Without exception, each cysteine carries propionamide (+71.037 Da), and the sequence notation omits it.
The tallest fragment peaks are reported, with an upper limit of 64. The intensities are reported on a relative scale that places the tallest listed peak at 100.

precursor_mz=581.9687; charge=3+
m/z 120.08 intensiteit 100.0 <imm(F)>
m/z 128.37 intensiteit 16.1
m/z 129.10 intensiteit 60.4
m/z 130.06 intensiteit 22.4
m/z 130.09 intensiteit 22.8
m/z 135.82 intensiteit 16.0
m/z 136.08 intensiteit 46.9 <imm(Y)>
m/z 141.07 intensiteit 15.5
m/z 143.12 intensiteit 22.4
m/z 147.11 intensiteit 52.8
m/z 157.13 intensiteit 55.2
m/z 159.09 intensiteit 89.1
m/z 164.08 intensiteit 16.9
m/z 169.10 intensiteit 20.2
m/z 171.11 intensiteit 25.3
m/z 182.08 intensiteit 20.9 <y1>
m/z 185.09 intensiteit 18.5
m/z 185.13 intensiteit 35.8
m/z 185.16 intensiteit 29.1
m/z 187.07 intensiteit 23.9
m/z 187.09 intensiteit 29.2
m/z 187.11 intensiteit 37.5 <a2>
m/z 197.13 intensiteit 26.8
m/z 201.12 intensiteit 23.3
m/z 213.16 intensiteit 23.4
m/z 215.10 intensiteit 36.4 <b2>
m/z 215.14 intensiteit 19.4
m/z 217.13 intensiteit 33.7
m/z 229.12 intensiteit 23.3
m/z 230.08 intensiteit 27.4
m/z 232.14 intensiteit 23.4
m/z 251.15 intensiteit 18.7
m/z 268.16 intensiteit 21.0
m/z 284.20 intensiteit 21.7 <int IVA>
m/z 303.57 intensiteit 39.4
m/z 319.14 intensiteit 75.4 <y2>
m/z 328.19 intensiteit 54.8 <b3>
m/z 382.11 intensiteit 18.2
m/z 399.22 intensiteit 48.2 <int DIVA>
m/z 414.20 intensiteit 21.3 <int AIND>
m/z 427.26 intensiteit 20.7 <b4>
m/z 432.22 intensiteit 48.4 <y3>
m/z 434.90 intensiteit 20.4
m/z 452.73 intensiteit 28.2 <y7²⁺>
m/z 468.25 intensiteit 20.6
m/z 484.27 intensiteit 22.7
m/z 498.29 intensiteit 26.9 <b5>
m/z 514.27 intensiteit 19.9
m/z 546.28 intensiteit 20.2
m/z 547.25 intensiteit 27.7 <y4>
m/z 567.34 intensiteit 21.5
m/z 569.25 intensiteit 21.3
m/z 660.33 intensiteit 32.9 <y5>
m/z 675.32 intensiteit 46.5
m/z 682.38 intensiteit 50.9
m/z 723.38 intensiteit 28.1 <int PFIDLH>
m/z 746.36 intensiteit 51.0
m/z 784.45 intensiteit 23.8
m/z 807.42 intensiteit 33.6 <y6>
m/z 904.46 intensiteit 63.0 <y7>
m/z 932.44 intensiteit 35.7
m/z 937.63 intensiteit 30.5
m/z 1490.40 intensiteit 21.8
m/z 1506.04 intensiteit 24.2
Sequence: VDIVAINDPFIDLHY
Probability: 0.99
Mods: none
Theoretical neutral mass: 1742.8879 Da
Error: -2.1 ppm
Share of listed intensity explained: 37%
Backbone bonds with an ion: 11 of 14
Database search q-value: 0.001
Precursor neutral mass: 1742.884 Da
Residues whose order the peaks leave open: V1-D2, I6-D8

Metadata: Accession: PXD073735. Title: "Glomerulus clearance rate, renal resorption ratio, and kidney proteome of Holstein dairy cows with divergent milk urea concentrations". The specimen is from Bos taurus. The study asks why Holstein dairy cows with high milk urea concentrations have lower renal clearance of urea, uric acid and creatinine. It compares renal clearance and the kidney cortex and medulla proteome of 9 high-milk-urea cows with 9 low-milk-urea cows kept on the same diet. Conditions of this sample: strain: German Holstein; material: kidney cortex and medulla; medium: total mixed ration, 15% crude protein. Enzyme used for proteolysis: trypsin. Instrument | Q Exactive HF.